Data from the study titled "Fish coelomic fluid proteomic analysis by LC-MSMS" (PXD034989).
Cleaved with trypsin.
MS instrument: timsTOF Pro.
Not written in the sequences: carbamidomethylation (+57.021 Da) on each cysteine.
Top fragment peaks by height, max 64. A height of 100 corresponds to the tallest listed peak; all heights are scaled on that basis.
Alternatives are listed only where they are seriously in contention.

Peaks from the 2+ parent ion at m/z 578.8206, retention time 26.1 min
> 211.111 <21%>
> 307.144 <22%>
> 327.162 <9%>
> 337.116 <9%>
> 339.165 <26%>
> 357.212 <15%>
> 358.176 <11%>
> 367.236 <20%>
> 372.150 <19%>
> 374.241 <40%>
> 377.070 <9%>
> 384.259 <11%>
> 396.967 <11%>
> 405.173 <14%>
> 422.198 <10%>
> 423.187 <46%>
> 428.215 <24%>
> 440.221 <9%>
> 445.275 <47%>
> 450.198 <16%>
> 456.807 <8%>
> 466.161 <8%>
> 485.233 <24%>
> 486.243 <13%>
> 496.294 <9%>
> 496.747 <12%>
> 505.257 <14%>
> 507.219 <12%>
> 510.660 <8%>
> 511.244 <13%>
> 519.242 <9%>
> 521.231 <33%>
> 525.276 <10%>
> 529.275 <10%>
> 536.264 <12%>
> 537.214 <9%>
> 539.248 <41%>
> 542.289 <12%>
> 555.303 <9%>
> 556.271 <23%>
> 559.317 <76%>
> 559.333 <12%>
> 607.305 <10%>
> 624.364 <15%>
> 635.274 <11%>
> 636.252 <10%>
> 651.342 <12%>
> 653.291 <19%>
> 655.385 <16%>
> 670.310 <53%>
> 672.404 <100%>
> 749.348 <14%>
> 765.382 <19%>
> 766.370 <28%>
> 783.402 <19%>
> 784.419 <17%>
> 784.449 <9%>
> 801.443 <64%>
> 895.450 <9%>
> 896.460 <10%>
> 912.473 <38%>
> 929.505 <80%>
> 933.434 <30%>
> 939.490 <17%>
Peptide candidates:
1. LNQELNAINK	99%
Chemical formula: C49H85N15O17 | Precursor mass error: +1.6 ppm | Bond coverage: 6 of 9 | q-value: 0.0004 | Observed mass: 1155.627 Da | Order not shown by the fragments: L1-N2, I8-K10
Fragment annotation: 211.111 [b2-NH3], 339.165 [b3-NH3], 357.212 [y3-NH3], 372.150 [internal NQE], 374.241 [y3], 428.215 [internal ELNA], 445.275 [y4], 485.233 [b4], 542.289 [y5-NH3], 559.317 [y5], 655.385 [y6-NH3], 672.404 [y6], 765.382 [b7-H2O], 766.370 [b7-NH3], 783.402 [b7], 784.419 [y7-NH3], 801.443 [y7], 912.473 [y8-NH3], 929.505 [y8]